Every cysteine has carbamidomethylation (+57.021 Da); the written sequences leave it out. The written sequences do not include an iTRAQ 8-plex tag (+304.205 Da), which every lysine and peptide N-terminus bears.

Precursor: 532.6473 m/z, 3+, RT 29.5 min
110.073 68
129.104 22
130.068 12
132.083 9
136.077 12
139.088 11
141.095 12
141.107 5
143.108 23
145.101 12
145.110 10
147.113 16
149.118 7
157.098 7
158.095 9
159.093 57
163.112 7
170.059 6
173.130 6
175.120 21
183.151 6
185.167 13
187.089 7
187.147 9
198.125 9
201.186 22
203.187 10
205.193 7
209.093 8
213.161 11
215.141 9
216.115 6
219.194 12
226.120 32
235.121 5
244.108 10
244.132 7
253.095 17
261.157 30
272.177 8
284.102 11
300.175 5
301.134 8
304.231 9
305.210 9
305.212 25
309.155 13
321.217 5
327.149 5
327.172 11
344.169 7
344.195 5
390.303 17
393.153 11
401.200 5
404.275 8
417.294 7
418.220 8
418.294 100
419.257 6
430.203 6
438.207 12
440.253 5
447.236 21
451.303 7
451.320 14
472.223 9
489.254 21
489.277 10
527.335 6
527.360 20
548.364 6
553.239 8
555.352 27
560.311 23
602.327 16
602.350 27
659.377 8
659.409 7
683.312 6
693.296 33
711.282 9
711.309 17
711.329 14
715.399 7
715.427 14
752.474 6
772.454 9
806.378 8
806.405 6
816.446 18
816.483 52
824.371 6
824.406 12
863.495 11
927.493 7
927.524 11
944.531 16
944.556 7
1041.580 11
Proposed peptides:
1. IHPQTIIAGWR | firm, 99%
PTMs: only the fixed ones | Chemical formula: C67[13C]7H118N21[15N]O17 | Theoretical neutral mass: 1594.9250 Da | Precursor mass error: -3.1 ppm | Explained intensity: 39% | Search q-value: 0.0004 | Source protein: T-complex protein 1 subunit beta (CCT2, A0ABI7WXP9) | Residues: 121-131
Identified fragments: 110.073 is H immonium | 158.095 is y1-NH3 | 159.093 is W immonium | 175.120 is y1 | 305.212 is tag ion | 344.169 is y2-NH3 | 390.303 is a1 | 401.200 is y3-NH3 | 418.220 is y3 | 418.294 is b1 | 440.253 is internal-PQTI | 472.223 is y4-NH3 | 489.254 is y4 | 527.360 is a2 | 555.352 is b2 | 602.350 is y5 | 715.427 is y6 | 816.483 is y7 | 863.495 is b5-H2O | 927.493 is y8-NH3 | 944.531 is y8 | 1041.580 is y9

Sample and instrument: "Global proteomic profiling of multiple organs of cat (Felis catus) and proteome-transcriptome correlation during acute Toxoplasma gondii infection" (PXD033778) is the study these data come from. organism=Felis catus. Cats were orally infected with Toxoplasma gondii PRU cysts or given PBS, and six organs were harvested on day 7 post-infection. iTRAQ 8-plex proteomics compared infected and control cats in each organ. Experimental condition: time: 7 days post-infection. Digestion: trypsin. Mass spectrometer: TripleTOF 5600.